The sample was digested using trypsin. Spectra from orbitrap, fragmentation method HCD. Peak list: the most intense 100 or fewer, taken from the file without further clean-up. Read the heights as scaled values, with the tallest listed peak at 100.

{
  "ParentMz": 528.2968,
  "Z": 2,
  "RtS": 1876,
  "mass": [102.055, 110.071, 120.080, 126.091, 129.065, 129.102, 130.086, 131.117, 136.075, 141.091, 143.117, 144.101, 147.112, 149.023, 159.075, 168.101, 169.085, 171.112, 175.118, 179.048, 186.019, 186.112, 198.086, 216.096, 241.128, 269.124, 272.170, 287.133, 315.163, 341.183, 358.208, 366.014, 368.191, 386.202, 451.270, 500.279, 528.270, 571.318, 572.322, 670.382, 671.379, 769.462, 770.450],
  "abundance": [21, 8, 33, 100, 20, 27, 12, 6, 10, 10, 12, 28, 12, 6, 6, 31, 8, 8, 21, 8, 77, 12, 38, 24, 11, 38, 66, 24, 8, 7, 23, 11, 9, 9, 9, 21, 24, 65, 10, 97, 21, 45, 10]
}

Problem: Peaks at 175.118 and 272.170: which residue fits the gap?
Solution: The observed gap, 97.052, agrees with the residue mass of proline (P), 97.053.

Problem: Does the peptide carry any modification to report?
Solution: No.

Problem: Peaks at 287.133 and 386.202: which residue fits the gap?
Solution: The gap is 99.069, which matches valine (V), residue mass 99.068.

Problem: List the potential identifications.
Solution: AGSAVVAVEPR
Confidence: very strong, 99%

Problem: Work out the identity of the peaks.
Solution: 670.382 -> y6+, 272.170 -> y2+, 571.318 -> y5+, 269.124 -> b4-H2O+, 198.086 -> b3-H2O+, 216.096 -> b3+, 287.133 -> b4+, 358.208 -> a5+, 671.379 -> y6+ isotope, 102.055 -> imm E, 175.118 -> y1+, 500.279 -> y4+, 129.065 -> b2+, 143.117 -> internal AV-CO, 572.322 -> y5+ isotope, 386.202 -> b5+, 368.191 -> b5-H2O+, 171.112 -> internal AV, 315.163 -> internal GSAV, 159.075 -> internal SA

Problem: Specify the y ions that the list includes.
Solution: y1, y2, y4, y5 and y6.

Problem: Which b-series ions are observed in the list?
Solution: b2, b3, b4 and b5.